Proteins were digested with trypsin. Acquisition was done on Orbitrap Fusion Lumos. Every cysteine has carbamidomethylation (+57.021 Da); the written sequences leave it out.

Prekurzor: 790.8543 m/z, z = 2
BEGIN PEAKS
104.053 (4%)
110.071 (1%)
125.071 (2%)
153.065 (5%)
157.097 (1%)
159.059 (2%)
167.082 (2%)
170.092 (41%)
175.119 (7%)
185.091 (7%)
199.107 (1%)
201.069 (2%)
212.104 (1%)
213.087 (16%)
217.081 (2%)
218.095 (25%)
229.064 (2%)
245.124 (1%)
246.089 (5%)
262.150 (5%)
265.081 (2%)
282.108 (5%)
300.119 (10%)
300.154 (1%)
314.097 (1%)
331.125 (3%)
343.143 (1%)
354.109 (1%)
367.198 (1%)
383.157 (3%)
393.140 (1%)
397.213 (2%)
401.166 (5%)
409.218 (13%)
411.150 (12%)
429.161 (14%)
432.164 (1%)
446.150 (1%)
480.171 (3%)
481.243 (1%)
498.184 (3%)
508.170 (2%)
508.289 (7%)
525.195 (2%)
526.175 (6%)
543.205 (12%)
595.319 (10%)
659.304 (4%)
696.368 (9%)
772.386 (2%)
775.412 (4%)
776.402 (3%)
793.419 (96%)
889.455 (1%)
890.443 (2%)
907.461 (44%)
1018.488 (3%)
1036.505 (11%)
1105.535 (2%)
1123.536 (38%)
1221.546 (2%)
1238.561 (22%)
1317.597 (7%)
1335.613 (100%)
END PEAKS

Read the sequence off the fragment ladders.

For the precursor at m/z 790.8543 in charge state 2+, the neutral mass is 1579.694 Da.

y fragments, read from the C-terminus, starting with one water and one proton (19.018):
y1 175.119: +156.101 = R
y2 262.150: +87.031 = S
y3 409.218: +147.068 = F
y4 508.289: +99.071 = V
y5 595.319: +87.030 = S
y6 696.368: +101.049 = T
y7 793.419: +97.051 = P
y8 907.461: +114.042 = N
y9 1036.505: +129.044 = E
y10 1123.536: +87.031 = S
y11 1238.561: +115.025 = D
y12 1335.613: +97.052 = P
Gap from the last y ion to MH+: 245.09 = a gap (could be M + N, in either order)

Here is the b series, read from the N-terminus and starting from a proton (1.007):
b2 246.089: +245.082 = a gap (could be M + N, in either order)
b3 343.143: +97.054 = P

These singly charged ions give only part of the sequence: [245.082]PDSENPTSVFSR.

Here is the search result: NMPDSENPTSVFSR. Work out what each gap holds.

245.082 = NM (calculated 245.083)
The whole peptide comes to 1579.694 Da, against 1579.694 measured.

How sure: almost certain
Peak annotations:
* 104.05 = immonium M
* 175.12 = y1
* 185.09 = int PD-CO
* 199.11 = int PT
* 212.10 = int NP
* 213.09 = int PD
* 217.08 = int SE
* 218.10 = a2
* 229.06 = b2-NH3
* 245.12 = y2-NH3
* 246.09 = b2
* 262.15 = y2
* 282.11 = int PDS-H2O
* 300.12 = int PDS
* 331.13 = int SEN
* 343.14 = b3
* 397.21 = y7^2
* 409.22 = y3
* 429.16 = int PDSE
* 446.15 = int DSEN
* 508.29 = y4
* 543.21 = int PDSEN
* 595.32 = y5
* 659.30 = y12-H2O^2
* 696.37 = y6
* 775.41 = y7-H2O
* 793.42 = y7
* 889.46 = y8-H2O
* 890.44 = y8-NH3
* 907.46 = y8
* 1018.49 = y9-H2O
* 1036.51 = y9
* 1105.54 = y10-H2O
* 1123.54 = y10
* 1221.55 = y11-NH3
* 1238.56 = y11
* 1317.60 = y12-H2O
* 1335.61 = y12